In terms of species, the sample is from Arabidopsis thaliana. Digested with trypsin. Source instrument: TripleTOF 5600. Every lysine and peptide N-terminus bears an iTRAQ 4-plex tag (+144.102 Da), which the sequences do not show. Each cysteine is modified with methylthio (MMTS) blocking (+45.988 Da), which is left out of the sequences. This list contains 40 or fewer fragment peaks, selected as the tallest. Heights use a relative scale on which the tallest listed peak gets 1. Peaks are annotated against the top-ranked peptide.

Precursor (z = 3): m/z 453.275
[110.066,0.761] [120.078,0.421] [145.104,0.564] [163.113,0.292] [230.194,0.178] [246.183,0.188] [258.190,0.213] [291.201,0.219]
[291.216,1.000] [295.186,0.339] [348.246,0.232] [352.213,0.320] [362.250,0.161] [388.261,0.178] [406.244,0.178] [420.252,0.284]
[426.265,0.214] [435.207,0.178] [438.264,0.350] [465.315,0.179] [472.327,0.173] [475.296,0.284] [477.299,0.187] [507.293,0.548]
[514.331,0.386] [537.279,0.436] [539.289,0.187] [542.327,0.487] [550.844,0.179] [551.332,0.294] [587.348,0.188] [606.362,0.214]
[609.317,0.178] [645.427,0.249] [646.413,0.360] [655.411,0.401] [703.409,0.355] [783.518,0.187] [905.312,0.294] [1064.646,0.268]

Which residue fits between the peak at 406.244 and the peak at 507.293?
The step is 101.049; threonine (T) has residue mass 101.048 and matches it.

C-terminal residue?
Lysine (K).

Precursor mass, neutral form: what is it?
1356.803 Da, found by subtracting 1.00728 from the m/z and multiplying the difference by 3.

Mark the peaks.
291.216	y1
406.244	y2
507.293	y3
606.362	y4
703.409	y5
352.213	y5 2+
542.327	b3
655.411	b4
426.265	b6 2+
514.331	a3

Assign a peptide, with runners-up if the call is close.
{"FLHLPVTDK": 0.99}

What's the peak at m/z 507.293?
The identity of the m/z 507.293 peak is y3: the last 3 residues (TDK), charge 1+.

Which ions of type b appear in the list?
b3, b4 and b6.

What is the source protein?
CBS domain-containing protein CBSCBSPB1 (CBSCBSPB1, Q9FMV3), residues 318 to 326 (shared; other genes: 1).

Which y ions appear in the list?
y1, y2, y3, y4 and y5.